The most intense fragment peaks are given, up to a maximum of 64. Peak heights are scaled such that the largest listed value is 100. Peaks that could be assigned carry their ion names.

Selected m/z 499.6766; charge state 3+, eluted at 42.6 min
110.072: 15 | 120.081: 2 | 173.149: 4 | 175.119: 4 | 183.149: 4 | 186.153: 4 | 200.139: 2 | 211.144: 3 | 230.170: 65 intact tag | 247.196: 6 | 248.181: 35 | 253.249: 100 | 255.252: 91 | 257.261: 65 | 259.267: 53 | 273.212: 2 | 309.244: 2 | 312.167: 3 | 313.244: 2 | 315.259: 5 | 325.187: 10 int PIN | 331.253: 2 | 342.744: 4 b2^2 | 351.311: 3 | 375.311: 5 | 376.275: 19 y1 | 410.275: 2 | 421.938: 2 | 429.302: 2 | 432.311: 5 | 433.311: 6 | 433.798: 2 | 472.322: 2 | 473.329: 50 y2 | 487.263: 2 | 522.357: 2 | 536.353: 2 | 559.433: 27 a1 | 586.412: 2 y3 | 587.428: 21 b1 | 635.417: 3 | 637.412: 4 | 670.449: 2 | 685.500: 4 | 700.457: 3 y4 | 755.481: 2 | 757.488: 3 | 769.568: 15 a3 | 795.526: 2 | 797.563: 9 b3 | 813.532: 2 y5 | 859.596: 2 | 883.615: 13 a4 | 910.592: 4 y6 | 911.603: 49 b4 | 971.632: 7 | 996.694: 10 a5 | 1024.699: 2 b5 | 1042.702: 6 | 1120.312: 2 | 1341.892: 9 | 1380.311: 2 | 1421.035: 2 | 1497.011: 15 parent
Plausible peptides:
- [+229.1629]-K[+229.1629]PINIPK[+229.1629] (confidence 0.50)
- [+229.1629]-K[+229.1629]PLNLPK[+229.1629] (confidence 0.50)
The I/L forms fit the peaks equally well.

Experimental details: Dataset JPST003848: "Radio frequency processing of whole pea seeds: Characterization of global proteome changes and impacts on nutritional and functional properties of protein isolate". The sample analysed here came from Lathyrus oleraceus subsp. oleraceus. Recorded for this sample: material: seed protein isolate. The digestion used trypsin. Instrument used: Q Exactive.